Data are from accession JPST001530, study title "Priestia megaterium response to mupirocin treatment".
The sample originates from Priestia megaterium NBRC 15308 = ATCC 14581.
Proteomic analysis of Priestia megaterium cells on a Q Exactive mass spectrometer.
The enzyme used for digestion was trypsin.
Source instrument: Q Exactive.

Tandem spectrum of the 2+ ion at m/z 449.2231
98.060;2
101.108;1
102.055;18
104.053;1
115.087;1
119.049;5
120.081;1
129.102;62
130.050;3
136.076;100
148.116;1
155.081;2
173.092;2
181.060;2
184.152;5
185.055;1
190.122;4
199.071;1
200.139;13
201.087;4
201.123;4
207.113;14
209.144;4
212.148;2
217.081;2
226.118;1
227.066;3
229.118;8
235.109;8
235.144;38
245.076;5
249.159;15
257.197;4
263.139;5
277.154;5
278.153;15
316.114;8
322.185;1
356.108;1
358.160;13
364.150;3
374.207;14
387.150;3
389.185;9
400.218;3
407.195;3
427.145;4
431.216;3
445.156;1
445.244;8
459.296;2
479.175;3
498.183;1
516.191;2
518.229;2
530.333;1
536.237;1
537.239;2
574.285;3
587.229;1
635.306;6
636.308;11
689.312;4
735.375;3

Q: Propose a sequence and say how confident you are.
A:
1) YVVEEMK (98%)

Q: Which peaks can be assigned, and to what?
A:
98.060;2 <n/a>
101.108;1 <Imm-K>
102.055;18 <Imm-E>
104.053;1 <Imm-M>
115.087;1 <n/a>
119.049;5 <n/a>
120.081;1 <n/a>
129.102;62 <y1-H2O>
130.050;3 <n/a>
136.076;100 <Imm-Y>
148.116;1 <n/a>
155.081;2 <n/a>
173.092;2 <n/a>
181.060;2 <n/a>
184.152;5 <n/a>
185.055;1 <n/a>
190.122;4 <n/a>
199.071;1 <n/a>
200.139;13 <n/a>
201.087;4 <n/a>
201.123;4 <n/a>
207.113;14 <n/a>
209.144;4 <n/a>
212.148;2 <n/a>
217.081;2 <n/a>
226.118;1 <n/a>
227.066;3 <n/a>
229.118;8 <n/a>
235.109;8 <n/a>
235.144;38 <a2>
245.076;5 <n/a>
249.159;15 <n/a>
257.197;4 <n/a>
263.139;5 <b2>
277.154;5 <n/a>
278.153;15 <y2>
316.114;8 <n/a>
322.185;1 <n/a>
356.108;1 <n/a>
358.160;13 <internal-VEE>
364.150;3 <n/a>
374.207;14 <n/a>
387.150;3 <n/a>
389.185;9 <y3-H2O>
400.218;3 <n/a>
407.195;3 <y3>
427.145;4 <n/a>
431.216;3 <n/a>
445.156;1 <n/a>
445.244;8 <n/a>
459.296;2 <n/a>
479.175;3 <n/a>
498.183;1 <n/a>
516.191;2 <n/a>
518.229;2 <y4-H2O>
530.333;1 <n/a>
536.237;1 <y4>
537.239;2 <n/a>
574.285;3 <n/a>
587.229;1 <n/a>
635.306;6 <y5>
636.308;11 <n/a>
689.312;4 <n/a>
735.375;3 <n/a>

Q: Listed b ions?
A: b2.